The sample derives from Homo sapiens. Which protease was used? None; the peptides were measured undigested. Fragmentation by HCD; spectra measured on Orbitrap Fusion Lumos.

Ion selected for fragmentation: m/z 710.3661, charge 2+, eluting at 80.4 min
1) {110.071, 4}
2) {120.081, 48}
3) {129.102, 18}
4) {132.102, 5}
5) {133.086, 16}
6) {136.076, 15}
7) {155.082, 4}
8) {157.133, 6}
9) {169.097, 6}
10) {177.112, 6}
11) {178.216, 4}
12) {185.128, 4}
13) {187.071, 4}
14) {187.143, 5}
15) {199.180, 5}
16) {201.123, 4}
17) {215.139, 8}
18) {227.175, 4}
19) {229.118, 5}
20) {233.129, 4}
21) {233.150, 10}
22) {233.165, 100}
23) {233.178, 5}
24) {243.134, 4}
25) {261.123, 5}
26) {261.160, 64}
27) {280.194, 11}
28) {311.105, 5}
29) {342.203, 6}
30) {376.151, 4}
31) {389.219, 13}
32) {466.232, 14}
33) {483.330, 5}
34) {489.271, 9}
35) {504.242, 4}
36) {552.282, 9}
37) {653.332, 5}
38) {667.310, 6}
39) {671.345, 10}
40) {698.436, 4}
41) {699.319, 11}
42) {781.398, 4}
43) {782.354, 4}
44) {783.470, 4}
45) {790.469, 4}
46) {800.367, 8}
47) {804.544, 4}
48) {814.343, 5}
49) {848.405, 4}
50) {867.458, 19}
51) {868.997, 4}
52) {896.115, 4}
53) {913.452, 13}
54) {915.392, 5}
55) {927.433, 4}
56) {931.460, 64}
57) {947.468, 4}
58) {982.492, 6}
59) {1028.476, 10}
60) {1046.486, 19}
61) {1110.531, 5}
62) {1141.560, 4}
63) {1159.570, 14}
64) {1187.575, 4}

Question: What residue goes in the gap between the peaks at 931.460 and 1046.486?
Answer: Delta = 115.026; match: aspartate (D) (residue mass 115.027).

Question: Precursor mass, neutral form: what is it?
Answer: Computed: 1418.718 Da. Method: (m/z − 1.00728) × 2.

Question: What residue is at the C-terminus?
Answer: L/I (leucine or isoleucine).

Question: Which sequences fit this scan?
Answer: FLLDPYKYM[Oxidation]TL - near certain, 99%

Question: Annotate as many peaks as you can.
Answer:
m/z 233.17: a2
m/z 931.46: y7
m/z 261.16: b2
m/z 120.08: Imm-F
m/z 867.46: y7-CH4SO
m/z 1046.49: y8
m/z 136.08: Imm-Y
m/z 466.23: y7 2+
m/z 1159.57: y9
m/z 913.45: y7-H2O
m/z 389.22: int(PYK)
m/z 699.32: int(PYKYM[Oxidation])
m/z 233.15: y2
m/z 1028.48: y8-H2O
m/z 671.35: y5
m/z 552.28: int(PYKY)
m/z 489.27: b4
m/z 800.37: int(PYKYM[Oxidation]T)
m/z 215.14: y2-H2O
m/z 982.49: y8-CH4SO
m/z 342.20: int(LLD)
m/z 261.12: int(PY)
m/z 229.12: int(LD)
m/z 199.18: int(LL-CO)
m/z 311.11: int(YM[Oxidation])
m/z 132.10: y1
m/z 653.33: y5-H2O
m/z 233.13: int(PY-CO)
m/z 504.24: int(DPYK)
m/z 201.12: int(LD-CO)
m/z 1141.56: y9-H2O
m/z 1187.58: b9
m/z 227.18: int(LL)
m/z 376.15: int(DPY)

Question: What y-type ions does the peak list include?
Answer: y1, y2, y5, y7, y8 and y9.

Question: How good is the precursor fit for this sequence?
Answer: That is an error of +1.5 ppm, since the calculated m/z is 710.3651.

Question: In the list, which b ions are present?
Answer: b2, b4 and b9.